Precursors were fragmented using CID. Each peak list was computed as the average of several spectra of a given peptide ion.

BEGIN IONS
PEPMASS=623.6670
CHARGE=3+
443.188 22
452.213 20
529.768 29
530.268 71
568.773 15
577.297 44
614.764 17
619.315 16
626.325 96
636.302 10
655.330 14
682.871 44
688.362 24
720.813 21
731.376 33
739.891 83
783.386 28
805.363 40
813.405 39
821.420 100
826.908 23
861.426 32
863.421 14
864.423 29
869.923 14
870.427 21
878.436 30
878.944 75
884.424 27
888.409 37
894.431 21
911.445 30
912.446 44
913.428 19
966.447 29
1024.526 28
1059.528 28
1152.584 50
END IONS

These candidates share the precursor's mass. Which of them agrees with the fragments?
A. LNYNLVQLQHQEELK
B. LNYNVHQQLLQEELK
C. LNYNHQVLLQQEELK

(A)

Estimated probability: 99%
Interpreted peaks: {"y13++": 821.420, "y10++": 626.325, "y12++": 739.891, "y9+": 1152.584, "y11++": 682.871, "y12-NH3++": 731.376, "y14++": 878.436, "y7+": 911.445, "y6+": 783.386, "y8+": 1024.526, "y14-NH3++ M+1": 870.427, "y14-NH3++": 869.923}